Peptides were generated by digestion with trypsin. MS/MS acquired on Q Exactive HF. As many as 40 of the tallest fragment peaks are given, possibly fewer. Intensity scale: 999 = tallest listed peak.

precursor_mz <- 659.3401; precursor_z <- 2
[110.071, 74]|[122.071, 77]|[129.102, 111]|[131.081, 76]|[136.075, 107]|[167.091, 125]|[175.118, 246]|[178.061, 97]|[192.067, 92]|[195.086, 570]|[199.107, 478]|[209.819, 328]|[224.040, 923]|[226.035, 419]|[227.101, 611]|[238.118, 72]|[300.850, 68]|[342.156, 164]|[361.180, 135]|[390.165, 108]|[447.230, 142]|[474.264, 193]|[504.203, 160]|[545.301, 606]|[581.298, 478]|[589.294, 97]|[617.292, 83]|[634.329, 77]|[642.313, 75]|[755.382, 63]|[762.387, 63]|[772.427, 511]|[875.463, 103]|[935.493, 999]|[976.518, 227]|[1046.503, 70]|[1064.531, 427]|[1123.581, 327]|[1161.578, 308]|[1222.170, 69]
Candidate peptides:
* GHFTLQMQSLR (firm, 99%)
Modifications: none
Elemental formula: C57H92N18O16S
Theoretical neutral mass: 1316.6659 Da
Error: -0.2 ppm
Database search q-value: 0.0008
Measured neutral mass: 1316.666 Da
Residues the ladder does not order: G1-H2, M7-L10
Peaks accounted for:
[110.071, 74] imm(H)|[122.071, 77] ?|[129.102, 111] ?|[131.081, 76] ?|[136.075, 107] ?|[167.091, 125] a2|[175.118, 246] y1|[178.061, 97] ?|[192.067, 92] ?|[195.086, 570] b2|[199.107, 478] ?|[209.819, 328] ?|[224.040, 923] ?|[226.035, 419] ?|[227.101, 611] ?|[238.118, 72] ?|[300.850, 68] ?|[342.156, 164] b3|[361.180, 135] ?|[390.165, 108] ?|[447.230, 142] ?|[474.264, 193] ?|[504.203, 160] ?|[545.301, 606] ?|[581.298, 478] ?|[589.294, 97] ?|[617.292, 83] ?|[634.329, 77] y5|[642.313, 75] ?|[755.382, 63] ?|[762.387, 63] y6|[772.427, 511] ?|[875.463, 103] y7|[935.493, 999] ?|[976.518, 227] y8|[1046.503, 70] ?|[1064.531, 427] ?|[1123.581, 327] y9|[1161.578, 308] ?|[1222.170, 69] ?
Probable second peptide in the scan: GTPEYNIALGER (2+, m/z 660.33): y3 361.18, y4 474.26, y5 545.30, y7 772.43, y8 935.49, y9 1064.53, y10 1161.58